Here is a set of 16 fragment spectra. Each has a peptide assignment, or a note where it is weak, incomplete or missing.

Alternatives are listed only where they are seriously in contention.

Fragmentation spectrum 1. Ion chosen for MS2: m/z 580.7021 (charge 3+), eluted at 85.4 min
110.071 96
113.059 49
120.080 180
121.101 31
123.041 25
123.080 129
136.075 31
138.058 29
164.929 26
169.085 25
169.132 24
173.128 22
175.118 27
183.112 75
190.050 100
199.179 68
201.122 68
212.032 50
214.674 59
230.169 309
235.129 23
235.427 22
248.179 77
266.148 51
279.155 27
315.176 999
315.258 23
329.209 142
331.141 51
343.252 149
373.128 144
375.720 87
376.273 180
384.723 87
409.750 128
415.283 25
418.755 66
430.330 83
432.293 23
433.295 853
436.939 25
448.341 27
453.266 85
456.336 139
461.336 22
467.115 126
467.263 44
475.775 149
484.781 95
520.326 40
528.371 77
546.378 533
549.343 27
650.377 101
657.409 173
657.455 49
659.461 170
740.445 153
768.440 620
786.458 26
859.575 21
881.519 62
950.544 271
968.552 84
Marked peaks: 433.295 is y2, 768.440 is b5, 546.378 is y3, 230.169 is intact tag, 950.544 is b7-H2O, 376.273 is y1, 657.409 is b4, 659.461 is y4, 740.445 is a5, 343.252 is b1, 456.336 is b2, 968.552 is b7, 183.112 is internal IS-H2O, 201.122 is internal IS, 881.519 is b6, 415.283 is y2-H2O, 315.258 is a1, 173.128 is internal IS-CO, 859.575 is y6
Call: [+229.1629]-LINSQ[-17.0265]ISLLIGK[+229.1629]
ID confidence: favoured, 75%

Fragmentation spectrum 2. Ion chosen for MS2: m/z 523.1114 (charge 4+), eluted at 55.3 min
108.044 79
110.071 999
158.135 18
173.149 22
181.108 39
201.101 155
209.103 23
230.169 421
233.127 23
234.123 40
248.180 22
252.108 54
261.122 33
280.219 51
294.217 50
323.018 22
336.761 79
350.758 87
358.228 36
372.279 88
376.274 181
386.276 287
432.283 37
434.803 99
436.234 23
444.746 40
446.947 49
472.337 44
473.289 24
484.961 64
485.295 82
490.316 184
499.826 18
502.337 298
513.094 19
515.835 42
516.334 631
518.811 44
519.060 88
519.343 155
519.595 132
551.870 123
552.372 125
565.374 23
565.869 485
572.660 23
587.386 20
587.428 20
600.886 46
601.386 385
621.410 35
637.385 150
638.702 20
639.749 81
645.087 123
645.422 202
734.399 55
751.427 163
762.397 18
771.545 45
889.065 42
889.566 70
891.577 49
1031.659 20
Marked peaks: 516.334 is y5^2+, 230.169 is intact tag, 376.274 is y1, 350.758 is b2^2+, 294.217 is b1^2+, 587.428 is b1, 1031.659 is y5
Call: [+229.1629]-K[+229.1629]IK[+229.1629]PK[+229.1629]NSK[+229.1629] isolated at M+1
ID confidence: uncertain, 40%

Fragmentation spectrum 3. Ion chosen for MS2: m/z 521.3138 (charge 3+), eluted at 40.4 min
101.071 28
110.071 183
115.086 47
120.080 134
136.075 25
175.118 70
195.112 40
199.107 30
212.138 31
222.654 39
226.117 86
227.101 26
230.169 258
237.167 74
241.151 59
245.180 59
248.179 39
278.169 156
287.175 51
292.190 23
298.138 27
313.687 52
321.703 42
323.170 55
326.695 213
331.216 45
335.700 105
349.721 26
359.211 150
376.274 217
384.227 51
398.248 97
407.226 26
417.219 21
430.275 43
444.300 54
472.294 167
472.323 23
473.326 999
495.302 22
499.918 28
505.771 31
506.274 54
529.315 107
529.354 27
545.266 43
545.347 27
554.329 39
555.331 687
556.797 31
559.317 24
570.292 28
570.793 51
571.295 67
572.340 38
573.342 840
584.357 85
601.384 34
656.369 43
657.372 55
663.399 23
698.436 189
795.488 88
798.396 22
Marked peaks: 473.326 is y2, 573.342 is b3, 555.331 is b3-H2O, 230.169 is intact tag, 376.274 is y1, 698.436 is y4, 472.294 is b2, 359.211 is b1, 398.248 is y5^2+, 795.488 is y5, 226.117 is internal PQ, 584.357 is y3-NH3, 237.167 is y2^2+, 323.170 is internal PPQ, 444.300 is a2, 331.216 is a1, 195.112 is internal PP, 601.384 is y3, 199.107 is internal TP, 101.071 is Q immonium, 545.347 is a3, 349.721 is y4^2+, 495.302 is y7^2+
Call: [+229.1629]-EITPPPPQPK[+229.1629]
ID confidence: secure, 99%
PTMs: a TMT 6/10/11-plex tag on the N-terminus and a TMT 6/10/11-plex tag on K10
Intensity explained: 66%
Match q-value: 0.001
Source protein: Lipoamide acyltransferase component of branched-chain alpha-keto acid dehydrogenase complex, mitochondrial (Dbt, P53395)
Species: Mus musculus

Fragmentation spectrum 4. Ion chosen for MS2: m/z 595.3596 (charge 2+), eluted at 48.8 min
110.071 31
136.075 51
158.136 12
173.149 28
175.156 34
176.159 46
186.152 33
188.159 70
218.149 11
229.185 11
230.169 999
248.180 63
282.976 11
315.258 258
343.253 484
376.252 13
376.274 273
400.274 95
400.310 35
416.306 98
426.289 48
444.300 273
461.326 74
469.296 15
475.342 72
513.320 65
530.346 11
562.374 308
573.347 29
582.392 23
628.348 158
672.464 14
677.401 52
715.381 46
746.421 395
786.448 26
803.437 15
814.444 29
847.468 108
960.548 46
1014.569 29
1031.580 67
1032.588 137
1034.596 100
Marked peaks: 230.169 is intact tag, 343.253 is b1, 746.421 is y5, 562.374 is y3, 444.300 is b2, 376.274 is y1, 315.258 is a1, 628.348 is b4, 847.468 is y6, 416.306 is a2, 475.342 is y2, 513.320 is b3, 677.401 is y4, 426.289 is b2-H2O, 715.381 is b5, 814.444 is b6, 786.448 is a6
Call: [+229.1629]-LTS[-18.0106]DSVK[+229.1629]
ID confidence: probable, 90%
PTMs: a TMT 6/10/11-plex tag on the N-terminus, dehydration on S3 and a TMT 6/10/11-plex tag on K7
Intensity explained: 77%
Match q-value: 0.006

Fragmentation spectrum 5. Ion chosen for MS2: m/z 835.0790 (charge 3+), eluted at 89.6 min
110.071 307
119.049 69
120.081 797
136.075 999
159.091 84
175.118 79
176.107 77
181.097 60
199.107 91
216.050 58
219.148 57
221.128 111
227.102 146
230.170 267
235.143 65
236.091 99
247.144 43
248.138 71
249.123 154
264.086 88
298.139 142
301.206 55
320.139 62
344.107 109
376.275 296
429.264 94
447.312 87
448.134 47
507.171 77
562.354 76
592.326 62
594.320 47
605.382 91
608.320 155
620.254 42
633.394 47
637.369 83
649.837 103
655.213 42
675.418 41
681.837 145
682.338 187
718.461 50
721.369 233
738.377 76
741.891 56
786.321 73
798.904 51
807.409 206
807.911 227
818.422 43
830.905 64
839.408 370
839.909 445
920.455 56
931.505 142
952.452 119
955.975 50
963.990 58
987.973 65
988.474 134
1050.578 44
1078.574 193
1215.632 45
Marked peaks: 136.075 is Y immonium, 120.081 is F immonium, 839.909 is b12^2+ M+1, 839.408 is b12^2+, 110.071 is H immonium, 230.170 is intact tag, 721.369 is b4, 1078.574 is b7, 682.338 is b9^2+ M+1, 608.320 is b8^2+, 249.123 is y2-H2O, 227.102 is internal EP, 681.837 is b9^2+, 931.505 is b6, 298.139 is internal PEA, 988.474 is b15^2+ M+1, 952.452 is b14^2+, 429.264 is b2, 199.107 is internal EP-CO, 738.377 is b10^2+, 987.973 is b15^2+, 592.326 is b3, 219.148 is internal VF-CO, 301.206 is b1, 1215.632 is b8, 1050.578 is a7, 818.422 is b5, 247.144 is internal VF
Call: [+229.1629]-AQYEPLFHM[+15.9949]LSDPEAYVFT
ID confidence: probable, 90%
PTMs: a TMT 6/10/11-plex tag on the N-terminus and oxidation on M9
Intensity explained: 65%
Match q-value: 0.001

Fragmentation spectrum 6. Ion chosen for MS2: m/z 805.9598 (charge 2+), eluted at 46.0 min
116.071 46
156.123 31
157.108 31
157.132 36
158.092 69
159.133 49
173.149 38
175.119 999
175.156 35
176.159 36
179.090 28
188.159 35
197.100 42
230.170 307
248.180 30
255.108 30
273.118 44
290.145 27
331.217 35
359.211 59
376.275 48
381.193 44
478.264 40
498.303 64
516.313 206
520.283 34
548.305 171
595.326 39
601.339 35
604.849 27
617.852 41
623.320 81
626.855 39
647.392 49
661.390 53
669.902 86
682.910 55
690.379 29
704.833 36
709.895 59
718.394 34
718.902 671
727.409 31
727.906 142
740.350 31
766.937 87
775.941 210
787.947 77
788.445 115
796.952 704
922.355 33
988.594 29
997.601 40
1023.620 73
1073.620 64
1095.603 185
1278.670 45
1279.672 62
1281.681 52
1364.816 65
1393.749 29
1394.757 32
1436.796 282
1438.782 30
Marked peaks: 175.119 is y1, 796.952 is precursor-H2O^2+, 718.902 is b8^2+, 230.170 is intact tag, 1436.796 is b8, 516.313 is y4, 1095.603 is b5, 548.305 is b5^2+, 623.320 is b3, 158.092 is y1-NH3, 498.303 is y4-H2O, 359.211 is b1, 709.895 is b8-H2O^2+, 661.390 is b7^2+, 273.118 is y2-NH3, 617.852 is y8-H2O^2+, 626.855 is y8^2+, 595.326 is a3, 331.217 is a1, 157.108 is y1-H2O, 988.594 is y6, 290.145 is y2, 604.849 is b6^2+
Call: [+229.1629]-ELEK[+229.1629]DLIDR and a sodium ion in place of a proton (+21.982 Da), position not fixed by the fragments
ID confidence: probable, 90%

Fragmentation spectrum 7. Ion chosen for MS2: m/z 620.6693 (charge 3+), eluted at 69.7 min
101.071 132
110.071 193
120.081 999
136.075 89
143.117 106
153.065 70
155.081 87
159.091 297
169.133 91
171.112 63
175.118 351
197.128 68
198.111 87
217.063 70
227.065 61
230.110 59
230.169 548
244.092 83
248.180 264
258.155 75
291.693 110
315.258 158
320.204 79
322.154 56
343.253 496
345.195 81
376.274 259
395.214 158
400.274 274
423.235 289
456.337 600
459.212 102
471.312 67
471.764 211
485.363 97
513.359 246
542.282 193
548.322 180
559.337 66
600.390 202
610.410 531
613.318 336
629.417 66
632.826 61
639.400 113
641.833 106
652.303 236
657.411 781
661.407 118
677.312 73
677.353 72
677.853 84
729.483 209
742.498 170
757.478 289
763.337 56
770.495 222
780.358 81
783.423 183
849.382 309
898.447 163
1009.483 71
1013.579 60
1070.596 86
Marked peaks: 120.081 is F immonium, 657.411 is b5, 230.169 is intact tag, 343.253 is b1, 175.118 is y1, 613.318 is y5-CH4SO, 400.274 is b2, 513.359 is b3, 770.495 is b6, 600.390 is b4, 542.282 is y4-CH4SO, 110.071 is H immonium, 783.423 is y7-CH4SO, 742.498 is a6, 898.447 is y8-CH4SO, 315.258 is a1, 395.214 is y3-CH4SO, 101.071 is Q immonium, 639.400 is b5-H2O, 459.212 is y3, 485.363 is a3, 198.111 is y3-CH4SO^2+, 1070.596 is b9, 258.155 is y2-CH4SO, 677.312 is y5, 153.065 is y2-NH3^2+, 629.417 is a5, 1013.579 is b8, 230.110 is y3^2+, 322.154 is y2
Call: [+229.1629]-LGISGLQDGLAFHM[+15.9949]R
ID confidence: secure, 99%
PTMs: a TMT 6/10/11-plex tag on the N-terminus and oxidation on M14
Intensity explained: 55%
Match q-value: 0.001
Source protein: Acetyl-CoA carboxylase 1 (Acaca, Q5SWU9)
Species: Mus musculus

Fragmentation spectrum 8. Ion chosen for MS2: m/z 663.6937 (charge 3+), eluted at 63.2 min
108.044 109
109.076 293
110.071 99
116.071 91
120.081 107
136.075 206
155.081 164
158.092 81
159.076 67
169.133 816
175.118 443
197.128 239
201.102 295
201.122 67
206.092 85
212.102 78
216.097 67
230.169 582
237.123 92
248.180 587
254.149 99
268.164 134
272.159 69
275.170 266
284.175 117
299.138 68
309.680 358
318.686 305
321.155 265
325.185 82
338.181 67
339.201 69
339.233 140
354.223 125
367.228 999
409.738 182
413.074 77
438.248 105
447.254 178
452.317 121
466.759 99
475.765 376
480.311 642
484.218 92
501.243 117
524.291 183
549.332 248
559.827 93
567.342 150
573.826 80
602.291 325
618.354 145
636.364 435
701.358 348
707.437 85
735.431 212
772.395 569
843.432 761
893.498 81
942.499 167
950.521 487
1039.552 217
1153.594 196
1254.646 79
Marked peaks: none made
Call: no confident match

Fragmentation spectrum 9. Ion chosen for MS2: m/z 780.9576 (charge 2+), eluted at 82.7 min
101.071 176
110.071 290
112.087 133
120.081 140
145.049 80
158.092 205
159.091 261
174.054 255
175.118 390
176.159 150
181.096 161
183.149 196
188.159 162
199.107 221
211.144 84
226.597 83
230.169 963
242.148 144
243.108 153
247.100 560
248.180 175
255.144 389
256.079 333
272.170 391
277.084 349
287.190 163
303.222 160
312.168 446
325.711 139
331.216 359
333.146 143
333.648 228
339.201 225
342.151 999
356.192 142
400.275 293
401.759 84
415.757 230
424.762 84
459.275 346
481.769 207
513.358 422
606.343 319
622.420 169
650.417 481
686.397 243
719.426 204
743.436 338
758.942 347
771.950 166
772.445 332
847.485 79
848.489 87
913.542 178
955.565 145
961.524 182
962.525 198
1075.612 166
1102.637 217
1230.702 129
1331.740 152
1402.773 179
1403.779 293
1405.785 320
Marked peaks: 230.169 is intact tag, 272.170 is y2, 175.118 is y1, 255.144 is y2-NH3, 331.216 is b1, 459.275 is b2, 606.343 is b3, 158.092 is y1-NH3, 719.426 is b4, 962.525 is b6 M+1, 961.524 is b6, 101.071 is Q immonium, 771.950 is precursor-NH3^2+, 303.222 is a1, 356.192 is y3-NH3, 120.081 is F immonium, 112.087 is R-NH3 immonium, 848.489 is b5 M+1, 847.485 is b5
Call: [+229.1629]-TQFLQNLLTPR isolated at M+1
ID confidence: probable, 90%
Competing matches: [+229.1629]-TQFLQN[+0.9840]LLTPR - outside chance, 5%
PTMs: a TMT 6/10/11-plex tag on the N-terminus
Intensity explained: 31%
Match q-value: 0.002
Source protein: HAUS augmin-like complex subunit 5 (Haus5, Q9D786)
Species: Mus musculus

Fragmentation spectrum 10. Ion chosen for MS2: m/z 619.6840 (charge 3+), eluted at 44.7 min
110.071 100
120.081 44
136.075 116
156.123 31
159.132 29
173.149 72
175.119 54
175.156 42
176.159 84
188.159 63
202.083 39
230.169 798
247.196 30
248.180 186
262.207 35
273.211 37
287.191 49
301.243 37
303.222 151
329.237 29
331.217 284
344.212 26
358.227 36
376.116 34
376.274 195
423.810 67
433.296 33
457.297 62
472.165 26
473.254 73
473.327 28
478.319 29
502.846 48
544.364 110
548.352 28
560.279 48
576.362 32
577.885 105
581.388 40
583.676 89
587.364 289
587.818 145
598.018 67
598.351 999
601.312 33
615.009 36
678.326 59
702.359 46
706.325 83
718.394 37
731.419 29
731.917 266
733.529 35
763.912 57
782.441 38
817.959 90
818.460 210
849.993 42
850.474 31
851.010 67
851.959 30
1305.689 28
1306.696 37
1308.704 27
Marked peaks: 598.351 is precursor-CH4SO^3+, 230.169 is intact tag, 331.217 is b1, 731.917 is y9-CH4SO^2+, 376.274 is y1, 303.222 is a1, 544.364 is y6-CH4SO^2+, 706.325 is b4, 423.810 is y3^2+, 678.326 is a4, 763.912 is y9^2+, 502.846 is y5^2+, 733.529 is y2, 576.362 is y6^2+
Call: [+229.1629]-TPM[+31.9898]DM[+15.9949]GTIK[+229.1629]K[+229.1629]
ID confidence: probable, 85%
PTMs: a TMT 6/10/11-plex tag on the N-terminus, dioxidation on M3, oxidation on M5, a TMT 6/10/11-plex tag on K9 and a TMT 6/10/11-plex tag on K10
Intensity explained: 51%
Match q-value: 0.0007
Source protein: Bromodomain-containing protein 4 (Brd4, Q9ESU6)
Species: Mus musculus

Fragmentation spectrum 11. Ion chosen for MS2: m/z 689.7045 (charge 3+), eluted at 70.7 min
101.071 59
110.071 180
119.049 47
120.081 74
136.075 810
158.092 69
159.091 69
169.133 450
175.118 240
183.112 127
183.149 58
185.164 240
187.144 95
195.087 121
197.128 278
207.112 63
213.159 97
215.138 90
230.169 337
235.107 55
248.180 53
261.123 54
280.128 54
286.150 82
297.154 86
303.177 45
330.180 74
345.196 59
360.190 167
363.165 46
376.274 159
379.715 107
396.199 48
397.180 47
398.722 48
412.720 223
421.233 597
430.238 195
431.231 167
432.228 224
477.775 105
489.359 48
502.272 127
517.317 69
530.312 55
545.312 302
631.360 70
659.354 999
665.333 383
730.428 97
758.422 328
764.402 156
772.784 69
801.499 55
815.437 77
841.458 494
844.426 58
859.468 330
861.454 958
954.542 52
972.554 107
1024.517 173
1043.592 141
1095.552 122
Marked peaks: 659.354 is b4, 861.454 is y7, 136.075 is Y immonium, 841.458 is b6-H2O, 169.133 is internal PV-CO, 665.333 is y5, 230.169 is intact tag, 859.468 is b6, 758.422 is b5, 545.312 is b3, 197.128 is internal PV, 175.118 is y1, 432.228 is b2, 1024.517 is y8, 431.231 is y3, 360.190 is internal YPV, 764.402 is y6, 1043.592 is b8, 502.272 is y4, 1095.552 is y9, 972.554 is b7, 730.428 is a5, 187.144 is internal TL-CO, 215.138 is internal TL, 286.150 is y2-NH3, 631.360 is a4, 158.092 is y1-NH3, 517.317 is a3, 207.112 is internal AY-CO, 101.071 is Q immonium, 345.196 is b1, 844.426 is y7-NH3, 235.107 is internal AY, 261.123 is internal YP, 954.542 is b7-H2O, 363.165 is internal YAQ, 303.177 is y2
Call: [+229.1629]-DSLNVTLAYPVYAQQR
ID confidence: secure, 99%
PTMs: a TMT 6/10/11-plex tag on the N-terminus
Intensity explained: 73%
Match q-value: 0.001
Source protein: Phosphatidylinositol 3-kinase regulatory subunit alpha (Pik3r1, P26450)
Species: Mus musculus

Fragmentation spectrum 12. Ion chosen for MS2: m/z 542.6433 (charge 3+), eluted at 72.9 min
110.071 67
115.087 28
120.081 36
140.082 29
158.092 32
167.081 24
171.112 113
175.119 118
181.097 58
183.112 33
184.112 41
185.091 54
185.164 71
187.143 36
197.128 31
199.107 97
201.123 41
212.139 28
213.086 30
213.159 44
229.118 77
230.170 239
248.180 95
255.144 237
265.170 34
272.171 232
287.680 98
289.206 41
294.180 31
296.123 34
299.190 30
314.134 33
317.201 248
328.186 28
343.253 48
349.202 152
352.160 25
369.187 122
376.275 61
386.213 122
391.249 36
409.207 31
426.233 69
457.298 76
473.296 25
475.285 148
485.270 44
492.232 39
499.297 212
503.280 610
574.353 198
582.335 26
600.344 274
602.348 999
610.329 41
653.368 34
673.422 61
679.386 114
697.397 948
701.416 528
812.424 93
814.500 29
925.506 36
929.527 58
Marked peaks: 602.348 is b3, 697.397 is y6, 503.280 is b2, 701.416 is b4, 600.344 is y5, 317.201 is b1, 230.170 is intact tag, 255.144 is y2-NH3, 272.171 is y2, 499.297 is y4, 574.353 is a3, 349.202 is y6^2+, 475.285 is a2, 369.187 is y3-NH3, 386.213 is y3, 175.119 is y1, 679.386 is y6-H2O, 171.112 is internal PT-CO, 199.107 is internal PT, 812.424 is y7, 229.118 is internal ID, 185.164 is internal VI-CO, 426.233 is internal PTIN, 673.422 is a4, 181.097 is internal PT-H2O, 929.527 is b6, 185.091 is internal DP-CO, 485.270 is b2-H2O, 213.159 is internal VI, 201.123 is internal ID-CO, 289.206 is a1, 925.506 is y8, 296.123 is internal DPT-H2O, 314.134 is internal DPT, 158.092 is y1-NH3, 213.086 is internal DP, 814.500 is b5, 328.186 is internal VID, 582.335 is y5-H2O
Call: [+229.1629]-SWVVIDPTINPR
ID confidence: secure, 99%
PTMs: a TMT 6/10/11-plex tag on the N-terminus
Intensity explained: 86%
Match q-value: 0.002
Source protein: Acetyl-CoA carboxylase 1 (Acaca, Q5SWU9)
Species: Mus musculus

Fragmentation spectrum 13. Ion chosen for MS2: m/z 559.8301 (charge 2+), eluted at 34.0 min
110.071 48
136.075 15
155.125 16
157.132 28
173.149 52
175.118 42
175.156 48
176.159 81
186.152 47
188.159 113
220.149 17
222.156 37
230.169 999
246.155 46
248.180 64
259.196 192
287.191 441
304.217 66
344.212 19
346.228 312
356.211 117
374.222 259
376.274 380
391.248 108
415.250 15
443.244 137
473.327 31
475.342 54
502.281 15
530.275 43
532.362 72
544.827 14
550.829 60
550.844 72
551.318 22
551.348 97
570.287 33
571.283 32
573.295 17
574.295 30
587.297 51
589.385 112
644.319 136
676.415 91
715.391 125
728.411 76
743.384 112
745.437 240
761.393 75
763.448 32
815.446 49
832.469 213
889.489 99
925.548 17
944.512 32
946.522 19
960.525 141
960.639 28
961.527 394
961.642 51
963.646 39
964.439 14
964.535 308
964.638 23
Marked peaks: 230.169 is intact tag, 287.191 is b1, 376.274 is y1, 346.228 is a2, 374.222 is b2, 745.437 is y6, 832.469 is y7, 259.196 is a1, 443.244 is b3, 644.319 is b6, 715.391 is a7, 356.211 is b2-H2O, 743.384 is b7, 589.385 is y4, 676.415 is y5, 728.411 is y6-NH3, 532.362 is y3, 550.829 is precursor-H2O^2+, 475.342 is y2, 587.297 is b5, 815.446 is y7-NH3, 530.275 is b4, 551.318 is precursor-NH3^2+, 415.250 is a3, 502.281 is a4
Call: [+229.1629]-GSS[-18.0106]SGGVK[+229.1629]
ID confidence: favoured, 80%
Competing matches: [+229.1629]-GS[-18.0106]SSGGVK[+229.1629] - outside chance, 5%
Source protein: Keratin, type II cytoskeletal 1 (KRT1, P04264)
Species: Homo sapiens

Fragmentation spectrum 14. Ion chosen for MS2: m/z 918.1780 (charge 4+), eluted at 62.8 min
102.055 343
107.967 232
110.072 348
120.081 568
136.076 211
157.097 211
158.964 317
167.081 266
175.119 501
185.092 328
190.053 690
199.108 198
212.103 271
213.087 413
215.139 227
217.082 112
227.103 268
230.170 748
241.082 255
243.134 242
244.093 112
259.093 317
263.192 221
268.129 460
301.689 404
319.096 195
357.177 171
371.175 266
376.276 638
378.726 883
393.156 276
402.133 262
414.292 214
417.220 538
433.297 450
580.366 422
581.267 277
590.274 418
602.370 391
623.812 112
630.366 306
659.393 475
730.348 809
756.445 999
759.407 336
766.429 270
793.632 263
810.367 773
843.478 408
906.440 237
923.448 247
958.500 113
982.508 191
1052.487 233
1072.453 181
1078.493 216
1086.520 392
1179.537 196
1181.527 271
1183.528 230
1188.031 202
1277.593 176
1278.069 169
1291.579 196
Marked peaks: 756.445 is y5, 378.726 is y5^2+, 230.170 is intact tag, 376.276 is y1, 659.393 is y4, 843.478 is y6, 301.689 is y3^2+, 602.370 is y3, 102.055 is E immonium, 759.407 is b5, 630.366 is b4, 906.440 is b6, 1078.493 is b8, 414.292 is b2, 1179.537 is b9, 357.177 is internal ASPT, 958.500 is y7
Call: [+229.1629]-ALSEEM[+15.9949]GDTLEEGSASPTSPDC[+57.0215]SLDSPGPEK[+229.1629] isolated at M+2
ID confidence: probable, 90%
PTMs: a TMT 6/10/11-plex tag on the N-terminus, oxidation on M6, carbamidomethylation on C22 and a TMT 6/10/11-plex tag on K31
Intensity explained: 33%
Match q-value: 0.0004
Source protein: SAM and SH3 domain-containing protein 3 (Sash3, Q8K352)
Species: Mus musculus

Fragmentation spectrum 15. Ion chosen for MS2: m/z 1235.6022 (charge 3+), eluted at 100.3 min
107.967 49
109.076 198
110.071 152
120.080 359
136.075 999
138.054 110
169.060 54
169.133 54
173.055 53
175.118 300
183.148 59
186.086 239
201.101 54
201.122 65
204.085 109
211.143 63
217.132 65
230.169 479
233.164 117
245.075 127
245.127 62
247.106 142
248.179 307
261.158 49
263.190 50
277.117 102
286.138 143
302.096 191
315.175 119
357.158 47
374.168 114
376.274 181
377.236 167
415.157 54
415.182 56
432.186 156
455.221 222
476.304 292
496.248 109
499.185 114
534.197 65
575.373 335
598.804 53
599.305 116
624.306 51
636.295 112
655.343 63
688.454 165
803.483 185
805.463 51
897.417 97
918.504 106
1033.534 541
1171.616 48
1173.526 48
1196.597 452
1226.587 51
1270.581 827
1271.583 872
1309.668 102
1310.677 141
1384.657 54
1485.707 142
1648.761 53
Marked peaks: 136.075 is Y immonium, 1271.583 is y10 M+1, 1270.581 is y10, 1033.534 is b7, 230.169 is intact tag, 1196.597 is b8, 120.080 is F immonium, 575.373 is b3, 175.118 is y1, 476.304 is b2, 186.086 is internal GQ, 302.096 is internal GDE, 803.483 is b5, 377.236 is b1, 688.454 is b4, 286.138 is internal IGD, 1310.677 is b9 M+1, 245.075 is internal DE, 233.164 is internal FI-CO, 374.168 is internal PFE, 496.248 is y4, 918.504 is b6, 1309.668 is b9, 277.117 is internal EF, 897.417 is y7, 534.197 is internal PFEC[+57.0215], 217.132 is internal PF-CO, 211.143 is internal IP, 245.127 is internal PF, 183.148 is internal IP-CO, 415.182 is internal IGDE, 173.055 is internal GD, 624.306 is y5, 261.158 is internal FI, 1173.526 is y9
Call: [+229.1629]-FVVLDDDYIGDEFIGQYTIPFEC[+57.0215]LQTGYR isolated at M+2
ID confidence: secure, 98%
PTMs: a TMT 6/10/11-plex tag on the N-terminus and carbamidomethylation on C23
Intensity explained: 73%
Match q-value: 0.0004
Source protein: Inactive phospholipase C-like protein 2 (Plcl2, Q8K394)
Species: Mus musculus

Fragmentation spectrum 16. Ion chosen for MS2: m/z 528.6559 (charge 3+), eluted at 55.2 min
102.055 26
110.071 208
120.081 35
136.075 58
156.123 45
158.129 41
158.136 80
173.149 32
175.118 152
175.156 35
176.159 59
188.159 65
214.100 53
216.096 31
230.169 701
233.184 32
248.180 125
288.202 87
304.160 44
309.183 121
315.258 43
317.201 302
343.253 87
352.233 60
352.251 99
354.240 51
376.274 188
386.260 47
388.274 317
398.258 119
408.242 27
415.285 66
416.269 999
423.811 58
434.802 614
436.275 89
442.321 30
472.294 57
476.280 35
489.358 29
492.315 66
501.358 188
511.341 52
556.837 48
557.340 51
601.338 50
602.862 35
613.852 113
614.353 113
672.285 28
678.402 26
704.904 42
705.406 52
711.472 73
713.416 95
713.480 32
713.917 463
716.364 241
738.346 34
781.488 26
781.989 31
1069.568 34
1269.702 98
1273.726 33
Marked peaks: 230.169 is intact tag, 376.274 is y1, 343.253 is b1, 492.315 is y4^2+, 423.811 is y3^2+, 472.294 is b2, 557.340 is y5^2+ M+1, 601.338 is b3, 556.837 is y5^2+, 315.258 is a1, 738.346 is b4, 102.055 is E immonium
Call: [+229.1629]-LEEDLK[+229.1629]K[+229.1629] + a sodium ion in place of a proton (+21.982 Da) (site open)
ID confidence: uncertain, 40%

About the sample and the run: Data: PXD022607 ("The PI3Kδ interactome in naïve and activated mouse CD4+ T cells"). Source organism: Mus musculus. The sample: material: CD4+ T cell blasts; extract: streptavidin affinity purification; mixed: p110δ-AviTag vs control pull-down, unstimulated vs TCR-stimulated. Digestion of the proteins employed trypsin. Instrument: Q Exactive Plus; fragmentation: HCD.